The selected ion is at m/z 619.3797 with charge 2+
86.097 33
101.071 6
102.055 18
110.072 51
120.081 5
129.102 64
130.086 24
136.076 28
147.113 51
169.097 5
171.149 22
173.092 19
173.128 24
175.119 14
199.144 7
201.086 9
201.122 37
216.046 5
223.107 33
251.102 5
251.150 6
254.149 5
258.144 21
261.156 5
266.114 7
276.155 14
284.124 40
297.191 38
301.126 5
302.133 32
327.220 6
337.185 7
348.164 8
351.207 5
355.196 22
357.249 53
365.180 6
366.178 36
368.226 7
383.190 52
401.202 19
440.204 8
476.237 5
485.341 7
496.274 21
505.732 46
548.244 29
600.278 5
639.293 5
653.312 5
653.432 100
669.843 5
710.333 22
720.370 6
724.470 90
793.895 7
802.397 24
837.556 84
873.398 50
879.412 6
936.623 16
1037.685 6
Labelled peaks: 147.113 is y1 +K, 357.249 is y3 +PL, 485.341 is y4 +K, 653.432 is y6 +PA, 327.220 is y6^2+, 724.470 is y7 +A, 837.556 is y8 +L, 936.623 is y9 +V, 201.086 is b2 +EA, 302.133 is b3 +T, 401.202 is b4 +V, 129.102 is y1-H2O, 130.086 is y1-NH3, 284.124 is b3-H2O, 383.190 is b4-H2O, 496.274 is b5-H2O, 102.055 is a1, 173.092 is a2, 169.097 is int AP, 173.128 is int TV-CO, 201.122 is int TV, 297.191 is int PAK, 368.226 is int APAK, 86.097 is immonium L/I
Best match: EATVLAPAKPLK - high
Modifications: none; Elemental formula: C57H100N14O16; Error: +0.5 ppm; Cleavages seen: 8 of 11; From protein: Alpha-carbonic anhydrase domain-containing protein (A0A7M7PX38); Protein positions: 79-90; Residues whose order the peaks leave open: E1-A2, P7-A8, P10-L11
Another precursor seems to contribute: DLHYAYAEEK/2 at m/z 619.79, with 276.155 is y2, 366.178 is b3, 476.237 is y4, 600.278 is b5, 639.293 is y5, 710.333 is y6, 873.398 is y7

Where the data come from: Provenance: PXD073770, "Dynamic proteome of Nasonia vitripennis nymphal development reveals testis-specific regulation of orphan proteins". Sample from Nasonia vitripennis. Protease used: trypsin. Measurements were performed with Q Exactive HF as the instrument.